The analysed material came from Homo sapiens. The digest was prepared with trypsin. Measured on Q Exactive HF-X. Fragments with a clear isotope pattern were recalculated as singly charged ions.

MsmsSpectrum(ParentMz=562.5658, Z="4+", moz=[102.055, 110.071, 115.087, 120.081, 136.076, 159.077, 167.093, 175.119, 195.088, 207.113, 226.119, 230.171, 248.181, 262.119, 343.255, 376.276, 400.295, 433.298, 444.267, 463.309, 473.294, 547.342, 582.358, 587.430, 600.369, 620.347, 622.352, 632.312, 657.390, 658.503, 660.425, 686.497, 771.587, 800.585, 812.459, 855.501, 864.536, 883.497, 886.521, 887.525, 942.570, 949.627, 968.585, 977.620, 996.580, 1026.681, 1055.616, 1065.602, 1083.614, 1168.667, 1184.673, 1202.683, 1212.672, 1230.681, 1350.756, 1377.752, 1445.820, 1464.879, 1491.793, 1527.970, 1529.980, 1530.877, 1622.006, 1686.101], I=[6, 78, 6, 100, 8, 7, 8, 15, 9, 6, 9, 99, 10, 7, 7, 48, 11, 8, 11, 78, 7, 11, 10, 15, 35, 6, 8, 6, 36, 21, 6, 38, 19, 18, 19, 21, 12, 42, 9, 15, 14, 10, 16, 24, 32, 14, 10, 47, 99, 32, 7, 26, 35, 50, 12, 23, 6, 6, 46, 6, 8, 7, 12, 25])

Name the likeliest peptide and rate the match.
(+229.16)-RPSQNAISFFNVGHSK(+229.16)
Conf.: 0.99

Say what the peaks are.
376.276 → y(1)
463.309 → y(2)
600.369 → y(3)
657.390 → y(4)
812.459 → b(5)
883.497 → b(6)
996.580 → b(7)
1083.614 → b(8)
1230.681 → b(9)
1377.752 → b(10)
1491.793 → b(11)
582.358 → y(3)-H2O
1065.602 → b(8)-H2O
1212.672 → b(9)-H2O
855.501 → a(6)
968.585 → a(7)
1055.616 → a(8)
1202.683 → a(9)
167.093 → internal-GH-CO
195.088 → internal-GH
262.119 → internal-FN
110.071 → H immonium
120.081 → F immonium
230.171 → whole tag

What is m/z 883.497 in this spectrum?
m/z 883.497 is assigned as b(6), that is, the first 6 residues (RPSQNA), charge 1+.